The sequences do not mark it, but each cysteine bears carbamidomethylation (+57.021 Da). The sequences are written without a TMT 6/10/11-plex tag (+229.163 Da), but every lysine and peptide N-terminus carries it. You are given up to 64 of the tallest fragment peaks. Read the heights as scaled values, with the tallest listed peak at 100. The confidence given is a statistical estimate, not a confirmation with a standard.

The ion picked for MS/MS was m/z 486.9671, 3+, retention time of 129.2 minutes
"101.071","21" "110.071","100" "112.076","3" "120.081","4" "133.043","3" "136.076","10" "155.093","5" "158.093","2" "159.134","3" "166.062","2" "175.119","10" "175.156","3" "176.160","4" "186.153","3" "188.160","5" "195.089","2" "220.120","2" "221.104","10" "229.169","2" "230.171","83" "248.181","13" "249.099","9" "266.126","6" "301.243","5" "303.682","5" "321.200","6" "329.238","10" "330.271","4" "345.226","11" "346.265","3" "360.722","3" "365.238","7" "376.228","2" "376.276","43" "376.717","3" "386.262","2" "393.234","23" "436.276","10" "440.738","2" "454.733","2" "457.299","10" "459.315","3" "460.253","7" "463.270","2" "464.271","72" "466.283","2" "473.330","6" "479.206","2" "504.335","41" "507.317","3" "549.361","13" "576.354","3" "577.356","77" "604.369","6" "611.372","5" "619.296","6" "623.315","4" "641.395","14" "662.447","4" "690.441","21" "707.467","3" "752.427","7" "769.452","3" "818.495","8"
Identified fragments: 376.28 is y(1), 504.34 is y(2), 641.40 is y(3), 321.20 is y(3)++, 769.45 is y(4), 393.23 is b(1), 464.27 is b(2), 577.36 is b(3), 690.44 is b(4), 818.50 is b(5), 752.43 is y(4)-NH3, 376.72 is y(4)-NH3++, 365.24 is a(1), 436.28 is a(2), 549.36 is a(3), 662.45 is a(4), 266.13 is internal QH, 101.07 is imm(Q), 110.07 is imm(H), 136.08 is imm(Y), 230.17 is cleaved tag
ID: YALIQHQK
Est. probability: 99%
Molecular formula: C62[13C]8H113N15[15N]2O16; Theoretical neutral mass: 1457.8760 Da; Precursor error: +2.4 ppm; Matched intensity: 74%; Bonds covered: 7 of 7; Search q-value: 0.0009; Organism: Mus musculus; Neutral mass: 1457.879 Da; Order not fixed by the main ion series: none

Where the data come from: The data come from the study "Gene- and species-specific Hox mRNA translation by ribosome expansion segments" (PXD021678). Sample origin: Mus musculus. Sample details: strain: C3H/10T1/2; material: cell lysate; extract: 4xS1m aptamer RNA pulldown, RNase A eluate. Protease: trypsin. Which instrument and fragmentation? LTQ Orbitrap Elite and HCD.